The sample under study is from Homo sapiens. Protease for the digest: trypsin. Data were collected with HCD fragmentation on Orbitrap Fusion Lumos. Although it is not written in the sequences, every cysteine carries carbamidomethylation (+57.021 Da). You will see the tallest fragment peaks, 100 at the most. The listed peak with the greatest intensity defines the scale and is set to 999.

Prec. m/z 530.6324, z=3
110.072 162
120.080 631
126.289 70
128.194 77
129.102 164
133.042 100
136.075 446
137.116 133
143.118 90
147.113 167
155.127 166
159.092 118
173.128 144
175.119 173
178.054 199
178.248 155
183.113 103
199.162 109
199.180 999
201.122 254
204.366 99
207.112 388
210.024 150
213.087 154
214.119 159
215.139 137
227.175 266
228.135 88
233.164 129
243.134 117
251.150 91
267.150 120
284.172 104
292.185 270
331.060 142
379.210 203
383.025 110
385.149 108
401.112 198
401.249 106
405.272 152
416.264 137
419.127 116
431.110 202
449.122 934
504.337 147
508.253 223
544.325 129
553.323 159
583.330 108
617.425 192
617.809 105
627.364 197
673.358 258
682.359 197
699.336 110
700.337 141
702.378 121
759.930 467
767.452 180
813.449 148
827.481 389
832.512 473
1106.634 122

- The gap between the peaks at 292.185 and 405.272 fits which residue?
  The spacing comes out at 113.087. That corresponds to leucine or isoleucine (L/I), residue mass 113.084.

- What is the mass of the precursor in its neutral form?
  M = (m/z − 1.00728) × 3 = 1588.875 Da.

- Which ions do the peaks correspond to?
  y1 (155.127); y2 (292.185); y3 (405.272); y4 (504.337); y5 (617.425); y7 (832.512); y9^2 (553.323); y11^2 (682.359); b2 (227.175); y1-H2O (137.116); y11-H2O^2 (673.358); a2 (199.180); imm(H) (110.072); imm(C(cam)) (133.042)

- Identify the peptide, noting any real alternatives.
  LIEECISQIVLHK(+8)
Probability correct: 0.99

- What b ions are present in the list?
  b2.

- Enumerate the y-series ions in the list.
  y1, y2, y3, y4, y5, y7, y9 and y11.

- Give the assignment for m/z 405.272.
  That peak, m/z 405.272, is y3: the last 3 residues (LHK), charge 1+.